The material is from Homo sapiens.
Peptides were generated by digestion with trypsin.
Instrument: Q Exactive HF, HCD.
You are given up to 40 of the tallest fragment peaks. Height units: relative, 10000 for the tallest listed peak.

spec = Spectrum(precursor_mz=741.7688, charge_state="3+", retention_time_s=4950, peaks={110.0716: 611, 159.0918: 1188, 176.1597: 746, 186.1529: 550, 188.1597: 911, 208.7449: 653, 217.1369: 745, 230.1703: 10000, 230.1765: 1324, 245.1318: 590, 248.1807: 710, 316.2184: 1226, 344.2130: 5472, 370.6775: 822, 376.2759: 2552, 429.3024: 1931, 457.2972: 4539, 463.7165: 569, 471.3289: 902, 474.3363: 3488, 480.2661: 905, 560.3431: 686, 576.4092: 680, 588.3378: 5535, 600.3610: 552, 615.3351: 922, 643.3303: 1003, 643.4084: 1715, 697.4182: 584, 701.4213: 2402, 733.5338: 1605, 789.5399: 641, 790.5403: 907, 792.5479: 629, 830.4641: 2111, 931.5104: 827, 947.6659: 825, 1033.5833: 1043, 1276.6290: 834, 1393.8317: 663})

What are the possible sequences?
(tmt)-NLMIETTEDTIK(tmt)K(tmt) 0.99

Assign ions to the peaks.
230.17 tag ion
588.34 b3
344.21 b1
457.30 b2
474.34 y4(2+)
376.28 y1
701.42 b4
830.46 b5
429.30 a2
733.53 y2
316.22 a1
1276.63 b9
931.51 b6
947.67 y4
217.14 LM-CO internal
560.34 a3
1393.83 y8
245.13 LM internal
697.42 y8(2+)

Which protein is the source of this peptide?
RNA-binding protein 47 (RBM47, A0AV96), residues 252 to 264.